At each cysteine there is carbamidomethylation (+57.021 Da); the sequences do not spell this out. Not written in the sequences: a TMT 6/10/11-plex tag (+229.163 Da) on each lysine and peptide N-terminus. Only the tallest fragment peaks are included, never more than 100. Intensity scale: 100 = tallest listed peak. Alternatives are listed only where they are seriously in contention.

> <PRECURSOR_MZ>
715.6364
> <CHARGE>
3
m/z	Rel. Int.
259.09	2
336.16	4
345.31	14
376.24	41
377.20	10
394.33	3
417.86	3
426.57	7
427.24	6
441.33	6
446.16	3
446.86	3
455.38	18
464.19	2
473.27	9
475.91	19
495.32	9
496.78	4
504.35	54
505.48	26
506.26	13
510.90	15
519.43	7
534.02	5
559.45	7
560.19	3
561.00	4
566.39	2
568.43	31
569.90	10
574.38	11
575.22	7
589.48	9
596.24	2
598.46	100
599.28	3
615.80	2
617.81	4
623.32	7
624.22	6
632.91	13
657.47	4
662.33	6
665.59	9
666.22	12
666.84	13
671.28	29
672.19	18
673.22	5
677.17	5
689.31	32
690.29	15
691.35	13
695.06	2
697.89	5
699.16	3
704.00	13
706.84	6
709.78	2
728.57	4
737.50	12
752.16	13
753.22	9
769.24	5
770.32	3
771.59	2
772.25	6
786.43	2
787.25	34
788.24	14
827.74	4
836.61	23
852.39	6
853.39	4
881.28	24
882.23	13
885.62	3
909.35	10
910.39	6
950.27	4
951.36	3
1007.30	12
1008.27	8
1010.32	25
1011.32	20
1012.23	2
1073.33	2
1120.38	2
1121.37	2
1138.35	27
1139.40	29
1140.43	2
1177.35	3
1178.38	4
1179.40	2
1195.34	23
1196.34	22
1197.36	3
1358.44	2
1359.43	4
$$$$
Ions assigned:
mz,ion
598.46,b8 2+
504.35,y6 2+
376.24,y1
787.25,y4
689.31,y4-H3PO4
568.43,y7 2+
1138.35,b7
1010.32,b6
881.28,b5
1195.34,b8
1011.32,b6 isotope
475.91,y5 2+
455.38,y6-H3PO4 2+
672.19,y3
690.29,y4-H3PO4 isotope
788.24,y4 isotope
632.91,y8 2+
882.23,b5 isotope
752.16,b4
737.50,b10 2+
1007.30,y6
909.35,y6-H3PO4
377.20,y1 isotope
569.90,b7 2+
495.32,y6-H2O 2+
1008.27,y6 isotope
623.32,b3
852.39,y5-H3PO4
910.39,y6-H3PO4 isotope
673.22,y3 isotope
769.24,y4-H2O
853.39,y5-H3PO4 isotope
950.27,y5
1178.38,b8-NH3
951.36,y5 isotope
1121.37,b7-NH3
1179.40,b8-NH3 isotope
1358.44,b9
1120.38,b7-H2O
Best match: DYDEEEQGYDS(ph)EK
Posterior probability: 99%
Theoretical neutral mass: 2143.8877 Da; Intensity explained: 60%; Bonds covered: 9 of 12; Protein match: Serine/arginine-rich splicing factor 11 (SRSF11, Q05519); Location: 424-436; Measured neutral mass: 2143.887 Da

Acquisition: The sample is from Homo sapiens. Lysates reduced, alkylated, methanol/chloroform precipitated, LysC/trypsin digested, TMT10plex labelled, pooled; Fe-NTA phosphopeptide enrichment; nanoLC C18 Orbitrap, SPS-MS3 (HCD) and a second HCD-MS2 ion-trap analysis. Measurements were performed with Orbitrap Fusion as the instrument. Low-resolution MS/MS; allow 0.5 m/z on fragment masses.